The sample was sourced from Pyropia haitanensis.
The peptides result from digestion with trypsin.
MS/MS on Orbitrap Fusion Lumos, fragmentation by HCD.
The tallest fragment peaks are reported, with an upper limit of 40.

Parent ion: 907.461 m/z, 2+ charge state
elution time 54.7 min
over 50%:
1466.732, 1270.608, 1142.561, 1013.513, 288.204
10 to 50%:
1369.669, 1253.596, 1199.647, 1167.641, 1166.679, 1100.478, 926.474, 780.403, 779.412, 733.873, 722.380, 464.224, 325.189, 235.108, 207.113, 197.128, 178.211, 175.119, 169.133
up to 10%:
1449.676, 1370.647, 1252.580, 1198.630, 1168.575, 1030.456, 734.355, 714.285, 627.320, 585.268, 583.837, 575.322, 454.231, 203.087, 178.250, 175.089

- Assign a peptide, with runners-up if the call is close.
  AYLPVQESFGFTADLR [almost certain]

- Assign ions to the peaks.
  [(169.133, "internal PV-CO"), (175.119, "y1"), (197.128, "internal PV"), (207.113, "a2"), (235.108, "b2"), (288.204, "y2"), (325.189, "internal PVQ"), (454.231, "internal PVQE"), (575.322, "y5"), (722.380, "y6"), (733.873, "y13++"), (779.412, "y7"), (926.474, "y8"), (1013.513, "y9"), (1142.561, "y10"), (1252.580, "y11-H2O"), (1253.596, "y11-NH3"), (1270.608, "y11"), (1369.669, "y12"), (1449.676, "y13-NH3"), (1466.732, "y13")]

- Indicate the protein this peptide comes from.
  Uncharacterized protein (I4F81_010933, A0ACC3CFA3, Pyropia yezoensis), residues 768 to 783; it is shared, with other genes numbering 1.

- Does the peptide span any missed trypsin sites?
  Missed cleavages: none.

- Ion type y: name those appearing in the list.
  y1, y2, y5, y6, y7, y8, y9, y10, y11, y12 and y13.